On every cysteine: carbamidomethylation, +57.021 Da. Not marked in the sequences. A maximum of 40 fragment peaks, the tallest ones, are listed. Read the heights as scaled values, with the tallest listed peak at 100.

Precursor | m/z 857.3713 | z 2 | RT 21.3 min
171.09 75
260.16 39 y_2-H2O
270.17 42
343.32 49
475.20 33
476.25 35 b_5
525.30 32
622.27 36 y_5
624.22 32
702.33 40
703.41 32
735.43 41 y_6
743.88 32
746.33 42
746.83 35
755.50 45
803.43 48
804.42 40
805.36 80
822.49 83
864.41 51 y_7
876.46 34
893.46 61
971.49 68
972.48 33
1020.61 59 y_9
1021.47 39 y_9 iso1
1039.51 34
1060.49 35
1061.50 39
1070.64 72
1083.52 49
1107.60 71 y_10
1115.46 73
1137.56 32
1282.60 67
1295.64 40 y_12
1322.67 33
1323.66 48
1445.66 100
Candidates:
* DSESGMSGVEISEQMK (confidence 90%)
PTMs: none; Monoisotopic mass: 1712.7233 Da; Mass error: +2.8 ppm; Share of listed intensity explained: 21%; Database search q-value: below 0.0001; Observed mass: 1712.728 Da; Residues the ladder does not order: D1-S4, G8-V9, S12-K16

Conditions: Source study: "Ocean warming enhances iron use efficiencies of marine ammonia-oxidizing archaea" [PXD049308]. The sample originates from Nitrosopumilus maritimus SCM1. The study asks how growth temperature and iron availability interact to shape iron requirements and iron use efficiency in the marine ammonia-oxidizing archaeon Nitrosopumilus maritimus SCM1. Cultures were grown at 23, 27 and 32 °C under low-iron (250 nM) and high-iron (1.25 µM) conditions, and whole-cell proteomes were compared. Conditions of this sample: strain: SCM1; material: whole cells; medium: trace metal clean medium with 1 mM ammonia. For digestion, trypsin was used. These spectra were measured on Orbitrap Fusion. Low-resolution MS/MS; allow 0.5 m/z on fragment masses.